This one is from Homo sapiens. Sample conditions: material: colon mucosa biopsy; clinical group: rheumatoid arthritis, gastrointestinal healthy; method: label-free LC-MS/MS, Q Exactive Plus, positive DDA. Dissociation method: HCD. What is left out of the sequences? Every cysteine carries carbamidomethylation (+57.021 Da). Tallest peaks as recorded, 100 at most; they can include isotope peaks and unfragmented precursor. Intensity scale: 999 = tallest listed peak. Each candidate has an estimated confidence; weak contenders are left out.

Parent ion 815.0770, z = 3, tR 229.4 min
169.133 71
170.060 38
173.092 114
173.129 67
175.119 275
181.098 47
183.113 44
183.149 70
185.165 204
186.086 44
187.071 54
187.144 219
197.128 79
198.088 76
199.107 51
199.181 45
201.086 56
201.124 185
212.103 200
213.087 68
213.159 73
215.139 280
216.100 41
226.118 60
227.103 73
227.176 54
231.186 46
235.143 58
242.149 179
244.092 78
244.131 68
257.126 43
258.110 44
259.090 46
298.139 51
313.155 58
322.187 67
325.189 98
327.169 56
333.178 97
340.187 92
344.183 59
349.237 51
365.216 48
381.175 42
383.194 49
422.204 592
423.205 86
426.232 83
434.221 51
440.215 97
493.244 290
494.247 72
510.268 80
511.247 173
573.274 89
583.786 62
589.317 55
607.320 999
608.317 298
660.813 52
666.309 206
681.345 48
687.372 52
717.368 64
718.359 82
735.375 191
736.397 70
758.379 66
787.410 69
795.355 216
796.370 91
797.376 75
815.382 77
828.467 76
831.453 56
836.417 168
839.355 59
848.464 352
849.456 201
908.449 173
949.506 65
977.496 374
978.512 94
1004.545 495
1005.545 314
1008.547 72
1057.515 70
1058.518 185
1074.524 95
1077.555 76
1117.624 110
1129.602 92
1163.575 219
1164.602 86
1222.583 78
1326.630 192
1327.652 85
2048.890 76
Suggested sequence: SGVSLFSNPVQYWEIQPSTFR picked at isotope +1 (90%)
Formula: C113H164N28O33
Protein: Decorin (DCN, P07585)
Residues: 325-345
Neutral mass: 2442.209 Da (M+1 peak)
Peak annotations: 175.12 y1+, 322.19 y2+, 510.27 y4+, 607.32 y5+, 735.38 y6+, 848.46 y7+, 977.50 y8+, 1163.58 y9+, 1326.63 y10+, 244.13 b3+, 493.24 y4-NH3+, 589.32 y5-H2O+, 717.37 y6-H2O+, 718.36 y6-NH3+, 226.12 b3-H2O+, 313.16 b4-H2O+, 426.23 b5-H2O+, 325.19 internal-PVQ, 494.25 y4-NH3+ M+1